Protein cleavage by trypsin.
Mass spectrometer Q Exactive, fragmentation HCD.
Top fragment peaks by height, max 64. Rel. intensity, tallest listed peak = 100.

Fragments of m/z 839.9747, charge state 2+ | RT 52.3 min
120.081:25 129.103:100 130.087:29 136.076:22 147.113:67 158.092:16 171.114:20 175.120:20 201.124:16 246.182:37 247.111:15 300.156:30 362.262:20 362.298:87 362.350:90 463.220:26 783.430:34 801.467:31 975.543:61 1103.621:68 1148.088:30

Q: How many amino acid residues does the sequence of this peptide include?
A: 15 residues in total.

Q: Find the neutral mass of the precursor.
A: By the relation M = (m/z − 1.00728) × 2, M is 1677.935 Da.

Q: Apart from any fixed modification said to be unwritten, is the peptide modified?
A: No reportable modification.

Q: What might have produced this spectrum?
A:
* LGEYLKDVESVSIVK, probability 0.99

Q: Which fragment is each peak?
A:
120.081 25 ?
129.103 100 y1-H2O
130.087 29 y1-NH3
136.076 22 imm(Y)
147.113 67 y1
158.092 16 ?
171.114 20 b2
175.120 20 ?
201.124 16 int. SI
246.182 37 y2
247.111 15 ?
300.156 30 b3
362.262 20 ?
362.298 87 ?
362.350 90 ?
463.220 26 b4
783.430 34 y14^2
801.467 31 ?
975.543 61 y9
1103.621 68 y10
1148.088 30 ?

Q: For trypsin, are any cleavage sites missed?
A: 1, on the C-terminal side of K6.